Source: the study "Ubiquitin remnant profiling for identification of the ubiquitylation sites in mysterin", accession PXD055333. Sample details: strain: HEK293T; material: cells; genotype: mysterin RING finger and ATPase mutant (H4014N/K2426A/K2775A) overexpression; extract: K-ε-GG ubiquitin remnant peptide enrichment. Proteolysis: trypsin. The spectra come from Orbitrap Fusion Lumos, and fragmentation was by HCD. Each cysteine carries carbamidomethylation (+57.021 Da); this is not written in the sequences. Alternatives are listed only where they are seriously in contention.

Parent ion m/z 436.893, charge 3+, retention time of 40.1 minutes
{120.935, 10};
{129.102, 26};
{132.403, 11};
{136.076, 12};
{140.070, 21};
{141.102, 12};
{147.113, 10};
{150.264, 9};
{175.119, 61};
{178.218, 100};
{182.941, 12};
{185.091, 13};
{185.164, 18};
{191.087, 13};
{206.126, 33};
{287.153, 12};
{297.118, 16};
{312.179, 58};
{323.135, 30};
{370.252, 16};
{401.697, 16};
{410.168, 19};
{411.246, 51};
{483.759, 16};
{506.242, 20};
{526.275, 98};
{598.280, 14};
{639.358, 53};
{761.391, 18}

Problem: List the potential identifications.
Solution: (-17.03)-QTQSK(+114.04)IDVHR
How sure: firm
Not ruled out: none found

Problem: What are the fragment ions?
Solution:
- 526.28: y4
- 175.12: y1
- 312.18: y2
- 639.36: y5
- 411.25: y3
- 206.13: y3^2
- 323.14: b3-H2O
- 410.17: b4-H2O
- 185.09: a2